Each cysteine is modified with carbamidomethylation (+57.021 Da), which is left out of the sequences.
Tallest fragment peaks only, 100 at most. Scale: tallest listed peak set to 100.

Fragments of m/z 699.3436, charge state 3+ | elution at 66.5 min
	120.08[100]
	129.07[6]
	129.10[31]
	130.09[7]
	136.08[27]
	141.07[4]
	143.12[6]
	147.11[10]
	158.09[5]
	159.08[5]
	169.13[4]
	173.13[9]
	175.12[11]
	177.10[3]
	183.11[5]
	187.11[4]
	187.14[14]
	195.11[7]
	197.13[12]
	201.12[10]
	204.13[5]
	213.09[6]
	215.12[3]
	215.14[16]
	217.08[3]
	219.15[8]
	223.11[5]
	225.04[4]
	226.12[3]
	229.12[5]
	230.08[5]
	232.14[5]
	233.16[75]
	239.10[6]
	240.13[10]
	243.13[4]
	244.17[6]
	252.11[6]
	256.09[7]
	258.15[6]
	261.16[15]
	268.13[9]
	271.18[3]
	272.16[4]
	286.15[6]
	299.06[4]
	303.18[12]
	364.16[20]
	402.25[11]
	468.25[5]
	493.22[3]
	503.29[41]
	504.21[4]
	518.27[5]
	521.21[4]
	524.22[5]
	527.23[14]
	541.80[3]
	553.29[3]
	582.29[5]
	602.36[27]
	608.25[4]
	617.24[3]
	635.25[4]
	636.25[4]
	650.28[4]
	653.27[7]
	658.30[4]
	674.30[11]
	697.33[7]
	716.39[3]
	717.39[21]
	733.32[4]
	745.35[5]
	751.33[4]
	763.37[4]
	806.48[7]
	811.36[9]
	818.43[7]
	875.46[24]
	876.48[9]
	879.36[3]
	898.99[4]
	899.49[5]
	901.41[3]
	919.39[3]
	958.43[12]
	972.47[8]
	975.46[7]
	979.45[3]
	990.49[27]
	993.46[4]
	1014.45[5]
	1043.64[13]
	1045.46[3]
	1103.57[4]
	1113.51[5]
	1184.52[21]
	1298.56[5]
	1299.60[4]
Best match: EIKDNYETLDGTDVTVAGR
Reliability: near certain, 99%
Modified residues: none
Formula: C88H142N24O35
Backbone bonds with an ion: 13 of 18
Measured neutral mass: 2095.009 Da
Residues the ladder does not order: E1-I2, K3-Y6, E7-T8
Interpreted peaks: immonium Y = 136.08 | y(1)-17 = 158.09 | y(1) = 175.12 | y(2)-17 = 215.12 | a(2) = 215.14 | y(2) = 232.14 | b(2) = 243.13 | int TVA = 272.16 | y(3)-17 = 286.15 | y(3) = 303.18 | y(4) = 402.25 | b(4)-18 = 468.25 | y(5) = 503.29 | b(5)-18 = 582.29 | y(6) = 602.36 | y(7) = 717.39 | b(6)-18 = 745.35 | b(6) = 763.37 | y(8) = 818.43 | y(9) = 875.46 | y(10)-18 = 972.47 | b(8)-18 = 975.46 | y(10) = 990.49 | b(8) = 993.46 | y(11) = 1103.57

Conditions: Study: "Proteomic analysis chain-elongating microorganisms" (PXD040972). Recorded for this sample: organism: Clostridium kluyveri-dominated enrichment culture; material: cell pellet; medium: mineral medium. Enzyme used for proteolysis: trypsin. Spectra were recorded on Q Exactive using HCD fragmentation.